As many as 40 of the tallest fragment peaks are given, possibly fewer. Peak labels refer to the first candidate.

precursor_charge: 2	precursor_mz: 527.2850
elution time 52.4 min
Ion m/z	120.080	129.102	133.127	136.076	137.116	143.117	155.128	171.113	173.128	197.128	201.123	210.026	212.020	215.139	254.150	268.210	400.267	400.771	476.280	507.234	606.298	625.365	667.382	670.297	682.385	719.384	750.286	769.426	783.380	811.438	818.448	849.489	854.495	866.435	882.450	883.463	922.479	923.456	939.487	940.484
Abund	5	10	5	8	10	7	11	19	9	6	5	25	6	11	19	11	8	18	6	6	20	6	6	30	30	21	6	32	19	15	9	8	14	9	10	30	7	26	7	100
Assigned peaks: 137.116 = y1-H2O; 143.117 = a2; 155.128 = y1; 171.113 = b2; 268.210 = y2; 625.365 = y5; 682.385 = y6; 769.426 = y7; 866.435 = y8-NH3; 883.463 = y8; 922.479 = y9-H2O; 923.456 = y9-NH3; 940.484 = y9
Ranked matches:
#1 IGNSGVEEIK(+8) (confidence 99%)
Monoisotopic mass: 1052.5593 Da
Error: -3.7 ppm
Share of listed intensity explained: 49%
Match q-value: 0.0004
Source protein: Serine/threonine-protein kinase 38-like (STK38L, Q9Y2H1)
Location: 369-378

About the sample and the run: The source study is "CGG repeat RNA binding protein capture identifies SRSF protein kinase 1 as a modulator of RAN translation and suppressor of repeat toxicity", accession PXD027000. The sample is from Homo sapiens. Sample conditions: strain: HEK293T; material: cells; extract: FLAG pull-down of PP7-tagged RNA. Digested with trypsin. MS2 spectra: HCD, acquired on Orbitrap Fusion.